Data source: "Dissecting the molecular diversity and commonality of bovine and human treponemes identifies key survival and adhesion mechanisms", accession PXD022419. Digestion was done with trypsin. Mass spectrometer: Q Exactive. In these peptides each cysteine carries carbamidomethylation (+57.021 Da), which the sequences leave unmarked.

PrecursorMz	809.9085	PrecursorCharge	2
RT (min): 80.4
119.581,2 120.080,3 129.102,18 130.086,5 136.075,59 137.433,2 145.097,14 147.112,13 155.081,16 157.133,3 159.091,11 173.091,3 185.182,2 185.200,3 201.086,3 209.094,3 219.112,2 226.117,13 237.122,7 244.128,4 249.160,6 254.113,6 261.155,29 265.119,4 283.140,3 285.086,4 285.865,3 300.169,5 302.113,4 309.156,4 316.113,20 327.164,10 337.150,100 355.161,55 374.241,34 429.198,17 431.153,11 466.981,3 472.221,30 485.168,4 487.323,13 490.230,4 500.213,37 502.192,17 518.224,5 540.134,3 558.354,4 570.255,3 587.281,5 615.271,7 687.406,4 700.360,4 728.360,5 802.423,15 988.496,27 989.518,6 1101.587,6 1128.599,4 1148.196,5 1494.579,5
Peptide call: (pyro)-QAATYIWDEAILNK [confident]
Mods: cyclisation to pyroglutamate on the N-terminus
Precursor mass error: -0.9 ppm
Observed mass: 1617.802 Da
Residues the ladder does not order: Q1-A3
What each peak is: b4-18 337.150; immonium Y 136.075; b4 355.161; b5-18 500.213; y3 374.241; y2 261.155; y8 988.496; internal-DEA 316.113; y1-18 129.102; internal-DEAI 429.198; internal-WDEA 502.192; a2 155.081; y7 802.423; internal-AT-28 145.097; a3 226.117; y4 487.323; y1 147.112; internal-WDE 431.153; immonium W 159.091; a4 327.164; internal-TY-28 237.122; b3 254.113; y9 1101.587; internal-IW 300.169; b5 518.224; y1-17 130.086; y2-17 244.128; y6 687.406; y5 558.354; a5 490.230; internal-WD 302.113; internal-TY 265.119; internal-AT 173.091; internal-EA 201.086